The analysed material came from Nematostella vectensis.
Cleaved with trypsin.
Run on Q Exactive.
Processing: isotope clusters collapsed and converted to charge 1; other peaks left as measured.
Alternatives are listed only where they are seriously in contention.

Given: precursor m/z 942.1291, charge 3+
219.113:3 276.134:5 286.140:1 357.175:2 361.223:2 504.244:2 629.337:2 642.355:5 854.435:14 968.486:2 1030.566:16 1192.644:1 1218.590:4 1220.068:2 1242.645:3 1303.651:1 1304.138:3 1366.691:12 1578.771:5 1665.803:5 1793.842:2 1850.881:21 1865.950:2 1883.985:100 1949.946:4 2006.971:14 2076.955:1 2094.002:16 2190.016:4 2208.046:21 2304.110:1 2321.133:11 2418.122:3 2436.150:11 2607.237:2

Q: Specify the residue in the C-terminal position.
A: Arginine (R).

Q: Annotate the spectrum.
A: 629.337 [y5] | 968.486 [y8 +PNQ] | 1366.691 [y12] | 1578.771 [y14 +PD] | 1665.803 [y15 +S] | 1850.881 [y17 +GQ] | 1949.946 [y18 +V] | 2006.971 [y19 +G] | 2094.002 [y20 +S] | 2208.046 [y21 +N] | 2321.133 [y22 +L] | 2436.150 [y23 +D] | 1218.590 [y23^2] | 219.113 [b2 +FA] | 276.134 [b3 +G] | 504.244 [b5 +LD] | 2304.110 [y22-NH3] | 286.140 [int(GLD)] | 357.175 [int(AGLD)]

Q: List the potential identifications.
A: FAGLDLNSGVGQSPDAGRNPNQPTQQR (99%)

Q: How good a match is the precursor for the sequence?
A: The expected m/z is 942.1289, making the error +0.2 ppm.